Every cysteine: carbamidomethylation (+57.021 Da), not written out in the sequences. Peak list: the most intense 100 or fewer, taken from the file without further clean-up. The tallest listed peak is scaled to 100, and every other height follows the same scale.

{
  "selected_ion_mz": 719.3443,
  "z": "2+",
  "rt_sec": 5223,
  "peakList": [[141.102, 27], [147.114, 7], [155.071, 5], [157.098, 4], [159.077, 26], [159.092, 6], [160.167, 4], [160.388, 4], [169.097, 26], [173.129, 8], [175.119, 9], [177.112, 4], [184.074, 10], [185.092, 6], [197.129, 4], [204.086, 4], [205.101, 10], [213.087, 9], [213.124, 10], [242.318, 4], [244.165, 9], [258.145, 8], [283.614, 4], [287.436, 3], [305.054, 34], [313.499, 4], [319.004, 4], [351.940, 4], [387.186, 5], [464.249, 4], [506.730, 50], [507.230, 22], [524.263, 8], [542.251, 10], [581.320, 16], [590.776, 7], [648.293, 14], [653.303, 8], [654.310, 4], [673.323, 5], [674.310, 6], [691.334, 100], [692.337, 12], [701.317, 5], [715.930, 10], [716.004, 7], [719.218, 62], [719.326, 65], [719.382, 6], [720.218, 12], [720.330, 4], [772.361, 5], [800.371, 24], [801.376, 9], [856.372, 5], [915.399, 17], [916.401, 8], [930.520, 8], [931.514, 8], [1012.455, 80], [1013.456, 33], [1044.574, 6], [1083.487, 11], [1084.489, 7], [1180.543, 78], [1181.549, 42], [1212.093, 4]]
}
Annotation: 141.102: internal PA-CO; 159.077: b2; 159.092: imm W; 169.097: internal PA; 175.119: y1; 185.092: internal PD-CO; 197.129: internal VP; 213.087: internal PD; 258.145: b3; 506.730: y7++; 507.230: y7++ isotope; 524.263: y3; 542.251: y8++; 590.776: y9++; 653.303: y4; 654.310: y4 isotope; 800.371: y5; 801.376: y5 isotope; 915.399: y6; 916.401: y6 isotope; 1012.455: y7; 1013.456: y7 isotope; 1083.487: y8; 1084.489: y8 isotope; 1180.543: y9; 1181.549: y9 isotope
Call: SAVPAPDFEWYR
Estimated confidence: 99%
Modified residues: none | Elemental formula: C68H92N16O19 | Theoretical neutral mass: 1436.6725 Da | Precursor mass error: +1.1 ppm | Bonds covered: 9 of 11 | Source protein: Limbic system-associated membrane protein (Lsamp, Q8BLK3) | Protein positions: 242-253 | Protein's organism: Mus musculus | Observed mass: 1436.674 Da

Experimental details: The analysed material came from Mus musculus. Digestion enzyme: trypsin. MS2 spectra: HCD, acquired on Q Exactive HF.